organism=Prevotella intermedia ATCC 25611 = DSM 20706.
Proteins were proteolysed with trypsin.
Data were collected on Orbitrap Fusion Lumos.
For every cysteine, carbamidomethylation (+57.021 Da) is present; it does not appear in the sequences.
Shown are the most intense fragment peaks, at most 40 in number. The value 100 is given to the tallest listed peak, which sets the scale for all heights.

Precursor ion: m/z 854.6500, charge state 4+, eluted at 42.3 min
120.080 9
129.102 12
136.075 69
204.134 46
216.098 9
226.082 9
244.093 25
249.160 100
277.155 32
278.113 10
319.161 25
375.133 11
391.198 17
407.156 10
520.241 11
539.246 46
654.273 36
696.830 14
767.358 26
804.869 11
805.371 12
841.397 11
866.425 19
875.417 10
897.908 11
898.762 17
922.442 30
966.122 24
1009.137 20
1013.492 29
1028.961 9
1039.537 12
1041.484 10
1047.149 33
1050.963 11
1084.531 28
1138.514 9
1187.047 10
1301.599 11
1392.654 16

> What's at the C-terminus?
It is lysine (K).

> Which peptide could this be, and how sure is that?
LYNEMAAARPVVFCGQSEGGGHAFVIDGYDGK
Match probability: 99%

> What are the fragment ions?
y2 at 204.134 | y3 at 319.161 | y5 at 539.246 | y6 at 654.273 | y7 at 767.358 | y8 at 866.425 | y9 at 1013.492 | y10 at 1084.531 | y14 at 1392.654 | y14(2+) at 696.830 | y16(2+) at 804.869 | y20(2+) at 1050.963 | y26(3+) at 898.762 | y27(3+) at 922.442 | y28(3+) at 966.122 | y29(3+) at 1009.137 | y30(3+) at 1047.149 | b2 at 277.155 | b3 at 391.198 | b4 at 520.241 | y1-H2O at 129.102 | a2 at 249.160 | int. QS at 216.098 | int. NE-H2O at 226.082 | int. NE at 244.093 | int. YN at 278.113 | int. NEM at 375.133 | int. YNE at 407.156 | Imm-F at 120.080 | Imm-Y at 136.075 | y16(2+) iso1 at 805.371